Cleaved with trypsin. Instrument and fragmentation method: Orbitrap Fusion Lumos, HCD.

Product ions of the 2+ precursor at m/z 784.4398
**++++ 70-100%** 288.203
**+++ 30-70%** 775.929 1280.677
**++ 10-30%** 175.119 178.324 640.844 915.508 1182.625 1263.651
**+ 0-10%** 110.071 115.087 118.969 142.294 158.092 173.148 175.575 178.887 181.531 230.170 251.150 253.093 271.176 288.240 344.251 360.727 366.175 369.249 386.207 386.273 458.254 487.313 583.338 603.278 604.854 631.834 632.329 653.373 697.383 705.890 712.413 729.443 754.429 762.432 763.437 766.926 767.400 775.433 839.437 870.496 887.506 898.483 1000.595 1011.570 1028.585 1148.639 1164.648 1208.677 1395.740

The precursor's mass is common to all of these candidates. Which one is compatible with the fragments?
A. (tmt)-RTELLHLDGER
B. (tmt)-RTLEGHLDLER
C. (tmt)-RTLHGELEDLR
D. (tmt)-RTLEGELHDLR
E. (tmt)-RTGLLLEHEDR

D = (tmt)-RTLEGELHDLR. Matched fragment ions of the b and y series: 7 for A, 7 for B, 9 for C, 15 for D and 5 for E.

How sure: near certain
Ions assigned: 175.119 = y(1), 288.203 = y(2), 653.373 = y(5), 839.437 = y(7), 1182.625 = y(10), 386.273 = b(1), 487.313 = b(2), 729.443 = b(4), 915.508 = b(6), 458.254 = b(6)++, 1028.585 = b(7), 583.338 = b(8)++, 1280.677 = b(9), 640.844 = b(9)++, 697.383 = b(10)++, 158.092 = y(1)-NH3, 271.176 = y(2)-NH3, 386.207 = y(3)-NH3, 712.413 = b(4)-NH3, 898.483 = b(6)-NH3, 1011.570 = b(7)-NH3, 1148.639 = b(8)-NH3, 1263.651 = b(9)-NH3, 631.834 = b(9)-H2O++, 632.329 = b(9)-NH3++, 1000.595 = a(7), 775.433 = precursor-H2O++, 775.929 = precursor-NH3++, 251.150 = internal LH, 253.093 = internal HD, 366.175 = internal LHD, 110.071 = imm(H), 230.170 = intact tag